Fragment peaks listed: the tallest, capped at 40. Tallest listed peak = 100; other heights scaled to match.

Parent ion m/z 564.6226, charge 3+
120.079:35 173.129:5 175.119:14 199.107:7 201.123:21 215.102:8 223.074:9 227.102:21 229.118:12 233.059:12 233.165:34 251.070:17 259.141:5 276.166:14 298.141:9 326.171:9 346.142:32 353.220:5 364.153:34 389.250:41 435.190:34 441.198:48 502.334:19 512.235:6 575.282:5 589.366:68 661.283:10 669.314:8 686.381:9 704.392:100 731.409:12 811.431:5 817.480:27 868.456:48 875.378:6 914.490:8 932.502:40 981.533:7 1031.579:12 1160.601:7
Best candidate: M(+31.99)SLAPEVDLDSLITR
Assignment confidence: 0.90
PTMs: dioxidation on M1; Chemical formula: C71H122N18O27S; Mass error: +0.7 ppm; Explained intensity: 79%; Backbone bonds with an ion: 12 of 14; Protein match: 26S proteasome regulatory subunit 6B homolog (SMACR_03700, A0A8S9A389); Residues: 353-367; Protein's organism: Sordaria macrospora; Neutral mass: 1690.846 Da; Residues the ladder does not order: M1-S2, P5-E6
Assigned peaks: y1 at 175.119 | y2 at 276.166 | y3 at 389.250 | y4 at 502.334 | y5 at 589.366 | y6 at 704.392 | y7 at 817.480 | y8 at 932.502 | y9 at 1031.579 | b2 at 251.070 | b3 at 364.153 | b4 at 435.190 | b6 at 661.283 | b8 at 875.378 | y2-NH3 at 259.141 | y6-H2O at 686.381 | y8-H2O at 914.490 | b2-H2O at 233.059 | b3-H2O at 346.142 | a2 at 223.074 | internal-SL-CO at 173.129 | internal-PE-CO at 199.107 | internal-SL at 201.123 | internal-VD at 215.102 | internal-PE at 227.102 | internal-EV at 229.118 | internal-APE at 298.141 | internal-PEV at 326.171 | internal-PEVD at 441.198

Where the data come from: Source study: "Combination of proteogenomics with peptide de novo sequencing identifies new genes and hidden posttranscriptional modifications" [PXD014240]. Derived from Sordaria macrospora. Recorded for this sample: strain: R19027 (wild type); genotype: wild type; genome: PRJNA391581; material: mycelium; time: 7 days; medium: BMM liquid medium; method: trypsin digestion, pH 8. Proteins were proteolysed with trypsin.